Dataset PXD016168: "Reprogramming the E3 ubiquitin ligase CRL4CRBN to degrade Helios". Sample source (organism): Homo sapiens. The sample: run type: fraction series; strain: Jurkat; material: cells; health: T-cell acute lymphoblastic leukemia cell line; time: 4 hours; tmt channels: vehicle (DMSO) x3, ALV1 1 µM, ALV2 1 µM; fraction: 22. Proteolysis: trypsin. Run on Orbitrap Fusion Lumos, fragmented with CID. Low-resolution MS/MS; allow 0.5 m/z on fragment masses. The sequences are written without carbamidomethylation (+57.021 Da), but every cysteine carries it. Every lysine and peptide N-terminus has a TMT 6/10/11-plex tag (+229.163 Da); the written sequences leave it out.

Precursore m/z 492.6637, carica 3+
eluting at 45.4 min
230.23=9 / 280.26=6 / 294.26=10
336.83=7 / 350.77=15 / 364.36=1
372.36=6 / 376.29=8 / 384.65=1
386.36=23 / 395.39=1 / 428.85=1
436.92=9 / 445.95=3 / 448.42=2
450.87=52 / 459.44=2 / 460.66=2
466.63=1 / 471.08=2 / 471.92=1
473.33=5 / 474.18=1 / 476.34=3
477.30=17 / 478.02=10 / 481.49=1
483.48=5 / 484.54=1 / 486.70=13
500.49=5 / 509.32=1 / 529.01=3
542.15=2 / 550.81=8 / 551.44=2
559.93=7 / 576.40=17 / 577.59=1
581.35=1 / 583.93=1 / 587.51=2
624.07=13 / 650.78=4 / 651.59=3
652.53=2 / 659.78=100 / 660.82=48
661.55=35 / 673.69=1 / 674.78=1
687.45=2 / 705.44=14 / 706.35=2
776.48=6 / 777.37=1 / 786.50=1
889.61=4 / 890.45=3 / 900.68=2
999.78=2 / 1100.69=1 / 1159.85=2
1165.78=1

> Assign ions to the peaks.
376.29: y1 | 477.30: y2 | 576.40: y3 | 705.44: y4 | 776.48: y5 | 889.61: y6 | 294.26: b1++ | 350.77: b2++ | 386.36: b3++ | 900.68: b4 | 450.87: b4++ | 500.49: b5++ | 1100.69: b6 | 550.81: b6++ | 459.44: y2-H2O | 486.70: p-H2O+++ | 577.59: y3 13C | 706.35: y4 13C | 777.37: y5 13C | 890.45: y6 13C

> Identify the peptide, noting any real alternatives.
1. KLAEVTK (prob. 99%)

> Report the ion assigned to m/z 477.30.
The peak at m/z 477.30 belongs to y2, i.e. the last 2 residues (TK), charge 1+.

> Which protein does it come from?
Ribonucleoside-diphosphate reductase large subunit (RRM1, P23921), residues 465 to 471.

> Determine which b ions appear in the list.
b1, b2, b3, b4, b5 and b6.

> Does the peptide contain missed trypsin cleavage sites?
The count is 1, after K1.